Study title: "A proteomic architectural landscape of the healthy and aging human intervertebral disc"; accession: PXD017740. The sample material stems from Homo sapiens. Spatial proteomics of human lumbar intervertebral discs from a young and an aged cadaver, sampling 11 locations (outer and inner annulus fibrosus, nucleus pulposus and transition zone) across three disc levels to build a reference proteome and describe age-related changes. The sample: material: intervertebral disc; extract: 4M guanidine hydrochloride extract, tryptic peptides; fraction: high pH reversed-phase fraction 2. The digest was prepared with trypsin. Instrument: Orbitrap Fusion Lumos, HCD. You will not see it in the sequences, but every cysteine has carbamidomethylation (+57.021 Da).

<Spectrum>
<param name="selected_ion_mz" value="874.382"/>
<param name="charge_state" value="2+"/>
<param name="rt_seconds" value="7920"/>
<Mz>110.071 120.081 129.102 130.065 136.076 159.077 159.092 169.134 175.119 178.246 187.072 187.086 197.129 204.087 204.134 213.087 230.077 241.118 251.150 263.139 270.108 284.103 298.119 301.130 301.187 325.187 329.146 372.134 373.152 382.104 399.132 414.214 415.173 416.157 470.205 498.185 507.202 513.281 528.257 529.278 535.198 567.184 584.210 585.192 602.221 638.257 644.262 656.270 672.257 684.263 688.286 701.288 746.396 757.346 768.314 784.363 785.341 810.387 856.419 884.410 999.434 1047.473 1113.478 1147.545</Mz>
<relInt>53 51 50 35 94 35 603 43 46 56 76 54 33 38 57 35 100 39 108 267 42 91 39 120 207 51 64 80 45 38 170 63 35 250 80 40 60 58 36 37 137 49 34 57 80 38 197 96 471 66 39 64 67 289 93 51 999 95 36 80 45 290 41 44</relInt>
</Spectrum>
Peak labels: y_2 263.139; y_4 513.281; y_8 1047.473; b_2 187.072; b_3 373.152; b_5 602.221; b_6 701.288; b_5-H2O 584.210; b_5-NH3 585.192; b_6-NH3 684.263; a_2 159.077; int NDV 329.146; int PCN 372.134; int YHL 414.214; int NYH 415.173; int WND 416.157; int NYHL 528.257; int PCNY 535.198; int PCNYH 672.257; int PCNYHL 785.341; imm H 110.071; imm F 120.081; imm Y 136.076; imm W 159.092
Peptide candidates:
- GEWNDVPCNYHLPF, 0.80
Neutral mass: 1746.749 Da